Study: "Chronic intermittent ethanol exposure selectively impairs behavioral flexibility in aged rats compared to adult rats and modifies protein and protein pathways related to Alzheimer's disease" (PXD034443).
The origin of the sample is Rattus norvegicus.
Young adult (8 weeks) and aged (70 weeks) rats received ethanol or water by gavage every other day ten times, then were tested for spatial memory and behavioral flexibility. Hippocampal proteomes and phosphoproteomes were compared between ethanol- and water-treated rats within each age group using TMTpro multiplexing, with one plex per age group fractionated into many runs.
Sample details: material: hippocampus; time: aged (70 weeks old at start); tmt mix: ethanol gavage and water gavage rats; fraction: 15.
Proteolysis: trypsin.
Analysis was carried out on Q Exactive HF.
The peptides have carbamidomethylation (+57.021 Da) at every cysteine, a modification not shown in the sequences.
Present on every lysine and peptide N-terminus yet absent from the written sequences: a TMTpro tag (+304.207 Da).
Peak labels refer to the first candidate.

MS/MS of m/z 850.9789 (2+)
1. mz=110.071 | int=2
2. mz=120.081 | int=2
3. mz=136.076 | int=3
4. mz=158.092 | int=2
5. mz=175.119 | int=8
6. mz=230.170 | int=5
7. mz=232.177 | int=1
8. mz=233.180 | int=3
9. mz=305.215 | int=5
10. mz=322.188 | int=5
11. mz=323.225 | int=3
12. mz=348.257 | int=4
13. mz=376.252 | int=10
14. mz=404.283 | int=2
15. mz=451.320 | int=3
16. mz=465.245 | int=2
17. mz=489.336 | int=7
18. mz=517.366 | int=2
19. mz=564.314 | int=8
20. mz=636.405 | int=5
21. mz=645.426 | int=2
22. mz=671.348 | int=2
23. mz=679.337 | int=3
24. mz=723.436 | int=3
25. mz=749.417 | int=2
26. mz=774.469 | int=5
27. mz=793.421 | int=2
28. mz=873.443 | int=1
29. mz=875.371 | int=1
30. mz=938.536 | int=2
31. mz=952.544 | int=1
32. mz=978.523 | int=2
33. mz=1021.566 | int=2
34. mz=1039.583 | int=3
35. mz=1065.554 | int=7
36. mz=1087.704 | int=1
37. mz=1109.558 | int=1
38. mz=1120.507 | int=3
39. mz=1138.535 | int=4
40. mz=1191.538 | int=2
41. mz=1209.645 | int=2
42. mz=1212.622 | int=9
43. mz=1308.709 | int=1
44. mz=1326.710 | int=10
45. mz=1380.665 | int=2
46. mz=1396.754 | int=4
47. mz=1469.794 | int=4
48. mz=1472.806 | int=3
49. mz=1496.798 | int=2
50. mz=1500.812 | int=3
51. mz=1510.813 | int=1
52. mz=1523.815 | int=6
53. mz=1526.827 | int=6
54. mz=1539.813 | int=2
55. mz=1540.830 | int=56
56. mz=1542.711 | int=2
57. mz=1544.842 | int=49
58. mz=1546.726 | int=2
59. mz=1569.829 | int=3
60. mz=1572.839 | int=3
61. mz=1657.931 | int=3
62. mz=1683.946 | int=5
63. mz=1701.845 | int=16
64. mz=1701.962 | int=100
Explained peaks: 120.081 immonium F | 158.092 y1-NH3 | 175.119 y1 | 305.215 intact tag | 348.257 a1 | 376.252 b1 | 489.336 b2 | 636.405 b3 | 723.436 b4 | 749.417 y7 | 952.544 b6 | 978.523 y9 | 1021.566 b7-H2O | 1039.583 b7 | 1065.554 y10 | 1209.645 b9-H2O | 1212.622 y11 | 1308.709 b10-H2O | 1526.827 b12
Candidates:
1) ALFSQTSSTVSLR	firm, 99%
Calculated monoisotopic mass: 1699.9429 Da | Mass error: +0.2 ppm | Cleavages seen: 7 of 12 | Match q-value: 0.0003 | Protein match: Laminin subunit alpha-5 (Lama5, F1MAN8) | Residues: 1797-1809 | Species: Rattus norvegicus | Precursor neutral mass: 1699.943 Da
Further peaks fit a co-eluting peptide: CQSLTEDLEFR [z=2] - 322.188 y2 | 564.314 y4 | 679.337 y5 | 793.421 b4 | 1138.535 b7 | 1380.665 b9